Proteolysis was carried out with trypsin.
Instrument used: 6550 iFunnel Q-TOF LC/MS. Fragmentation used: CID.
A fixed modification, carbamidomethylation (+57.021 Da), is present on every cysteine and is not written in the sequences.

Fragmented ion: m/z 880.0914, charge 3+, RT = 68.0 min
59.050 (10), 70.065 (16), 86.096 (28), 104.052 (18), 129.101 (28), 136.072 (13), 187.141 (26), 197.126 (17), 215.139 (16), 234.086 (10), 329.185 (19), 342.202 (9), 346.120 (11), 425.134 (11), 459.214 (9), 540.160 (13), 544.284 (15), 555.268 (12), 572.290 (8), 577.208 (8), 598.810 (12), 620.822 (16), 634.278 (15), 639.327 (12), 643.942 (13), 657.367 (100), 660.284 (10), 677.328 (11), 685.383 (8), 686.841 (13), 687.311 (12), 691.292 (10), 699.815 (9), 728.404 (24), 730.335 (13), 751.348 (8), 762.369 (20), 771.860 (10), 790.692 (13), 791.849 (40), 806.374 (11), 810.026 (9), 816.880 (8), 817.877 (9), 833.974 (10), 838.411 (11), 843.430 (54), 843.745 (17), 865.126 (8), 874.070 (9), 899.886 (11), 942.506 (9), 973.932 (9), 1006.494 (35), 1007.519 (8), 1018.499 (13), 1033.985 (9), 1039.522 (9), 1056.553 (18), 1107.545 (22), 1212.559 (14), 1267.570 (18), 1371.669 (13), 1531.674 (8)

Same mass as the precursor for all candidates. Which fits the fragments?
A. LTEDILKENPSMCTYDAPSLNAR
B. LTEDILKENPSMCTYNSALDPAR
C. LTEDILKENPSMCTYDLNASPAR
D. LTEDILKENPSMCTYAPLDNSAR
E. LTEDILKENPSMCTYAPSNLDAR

The answer is A. Matches (b and y ions) = 21 for A, 18 for B, 19 for C, 18 for D and 18 for E.

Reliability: confident
Peak annotations: 70.065 = immonium P, 86.096 = immonium L/I, 104.052 = immonium M, 187.141 = a2, 197.126 = b2-H2O, 215.139 = b2, 329.185 = y6++, 342.202 = int(DIL), 459.214 = b4, 572.290 = b5, 577.208 = int(PSMCT), 620.822 = b11++, 634.278 = y11++, 657.367 = y6, 677.328 = b12-H2O++, 685.383 = b6, 691.292 = y12-NH3++, 699.815 = y12++, 728.404 = y7, 791.849 = y14++, 816.880 = b14++, 843.430 = y8, 874.070 = p-H2O+++, 942.506 = b8, 1006.494 = y9, 1033.985 = y18++, 1039.522 = b9-NH3, 1056.553 = b9, 1107.545 = y10, 1212.559 = y21++, 1267.570 = y11, 1371.669 = b12